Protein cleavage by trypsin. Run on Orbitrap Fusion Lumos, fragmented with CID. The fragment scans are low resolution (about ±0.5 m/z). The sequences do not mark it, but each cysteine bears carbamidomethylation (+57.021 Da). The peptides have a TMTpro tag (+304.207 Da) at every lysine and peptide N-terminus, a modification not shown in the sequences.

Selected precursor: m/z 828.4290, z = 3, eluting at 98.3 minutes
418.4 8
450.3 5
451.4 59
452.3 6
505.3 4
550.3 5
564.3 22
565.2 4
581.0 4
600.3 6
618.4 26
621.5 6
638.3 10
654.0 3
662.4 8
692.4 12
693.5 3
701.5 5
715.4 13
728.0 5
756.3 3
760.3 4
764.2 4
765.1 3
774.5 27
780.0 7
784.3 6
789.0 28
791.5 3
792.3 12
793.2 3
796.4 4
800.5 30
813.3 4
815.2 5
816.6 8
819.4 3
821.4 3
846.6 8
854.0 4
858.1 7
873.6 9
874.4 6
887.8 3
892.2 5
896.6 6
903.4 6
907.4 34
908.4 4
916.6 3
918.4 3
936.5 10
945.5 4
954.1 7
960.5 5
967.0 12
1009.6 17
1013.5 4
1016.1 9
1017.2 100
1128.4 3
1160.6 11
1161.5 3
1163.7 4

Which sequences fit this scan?
SWDVDPGVCNLDEQLK
Match confidence: very high, 99%

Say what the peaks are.
- 1017.2: b15^2+
- 451.4: y1
- 907.4: b5
- 789.0: y11^2+
- 774.5: b11^2+
- 564.3: y2
- 792.3: b4
- 692.4: y3
- 1160.6: b8
- 936.5: y5
- 662.4: y8^2+
- 452.3: y1 isotope
- 960.5: b14^2+
- 550.3: a2
- 1163.7: y7
- 565.2: y2 isotope
- 908.4: b5 isotope
- 1161.5: b8 isotope
- 793.2: b4 isotope
- 821.4: y4

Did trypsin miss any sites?
It has none.

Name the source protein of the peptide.
Microtubule-associated protein 1S (MAP1S, Q66K74), residues 43 to 58.

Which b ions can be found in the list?
b4, b5, b8, b11, b14 and b15.